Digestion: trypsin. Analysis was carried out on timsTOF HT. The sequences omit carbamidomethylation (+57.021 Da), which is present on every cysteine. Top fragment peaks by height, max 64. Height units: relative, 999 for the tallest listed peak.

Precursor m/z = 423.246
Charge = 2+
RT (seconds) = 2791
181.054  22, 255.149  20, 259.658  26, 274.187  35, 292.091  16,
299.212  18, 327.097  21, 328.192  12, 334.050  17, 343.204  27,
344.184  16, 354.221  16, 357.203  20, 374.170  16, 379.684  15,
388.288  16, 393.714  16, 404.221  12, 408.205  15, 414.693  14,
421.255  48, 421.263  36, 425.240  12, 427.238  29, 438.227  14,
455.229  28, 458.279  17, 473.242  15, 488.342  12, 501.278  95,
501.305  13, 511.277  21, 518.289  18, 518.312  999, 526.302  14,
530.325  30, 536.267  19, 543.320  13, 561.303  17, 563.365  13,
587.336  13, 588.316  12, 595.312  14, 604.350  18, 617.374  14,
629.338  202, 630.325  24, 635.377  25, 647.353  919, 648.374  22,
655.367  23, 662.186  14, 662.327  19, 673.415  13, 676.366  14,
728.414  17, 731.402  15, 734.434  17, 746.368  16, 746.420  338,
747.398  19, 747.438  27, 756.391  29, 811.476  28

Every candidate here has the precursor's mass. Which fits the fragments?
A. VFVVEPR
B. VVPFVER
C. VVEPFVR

Option: C; peptide: VVEPFVR. Matched b and y ion counts: 1 for A, 2 for B and 7 for C.

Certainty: 0.99
Matched peaks: y2 (274.19); y3 (421.26); y4 (518.31); y4++ (259.66); y5 (647.35); y6 (746.42); b4 (425.24); y4-NH3 (501.28); y5-H2O (629.34); y5-NH3 (630.33); y6-H2O (728.41); EPF internal (374.17); VEPF internal (473.24)